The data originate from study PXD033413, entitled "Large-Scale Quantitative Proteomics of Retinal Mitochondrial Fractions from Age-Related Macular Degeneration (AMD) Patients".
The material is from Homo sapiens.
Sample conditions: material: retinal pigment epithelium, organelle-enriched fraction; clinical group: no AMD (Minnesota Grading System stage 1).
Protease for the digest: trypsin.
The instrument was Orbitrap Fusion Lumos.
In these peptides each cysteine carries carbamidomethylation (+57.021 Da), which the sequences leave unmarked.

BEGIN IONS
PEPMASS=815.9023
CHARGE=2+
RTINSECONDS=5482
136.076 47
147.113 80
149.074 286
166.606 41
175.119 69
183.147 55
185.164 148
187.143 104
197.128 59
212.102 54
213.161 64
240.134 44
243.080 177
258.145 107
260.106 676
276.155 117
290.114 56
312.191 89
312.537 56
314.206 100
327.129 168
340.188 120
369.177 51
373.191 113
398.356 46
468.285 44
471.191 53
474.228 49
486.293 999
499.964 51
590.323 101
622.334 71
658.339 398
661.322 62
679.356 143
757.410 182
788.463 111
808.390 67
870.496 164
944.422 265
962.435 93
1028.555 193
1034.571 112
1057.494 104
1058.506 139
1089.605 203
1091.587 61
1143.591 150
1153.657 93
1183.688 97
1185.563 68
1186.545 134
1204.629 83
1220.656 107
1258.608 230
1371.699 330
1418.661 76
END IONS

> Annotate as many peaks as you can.
147.11 → y1
276.16 → y2
486.29 → y4
658.34 → y6
757.41 → y7
870.50 → y8
1028.56 → y10
1143.59 → y11
1258.61 → y12
1371.70 → y13
260.11 → b2
373.19 → b3
258.15 → y2-H2O
468.29 → y4-H2O
243.08 → b2-NH3
471.19 → b4-NH3
185.16 → internal LV-CO
213.16 → internal LV
314.21 → internal TLV
340.19 → internal PLE
369.18 → internal VGDP

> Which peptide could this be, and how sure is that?
MQLDDGTLVGDPLEK
Posterior probability: 0.99
Alternative assignments: -

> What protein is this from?
Endoplasmic reticulum transmembrane helix translocase (ATP13A1, Q9HD20), residues 578 to 592.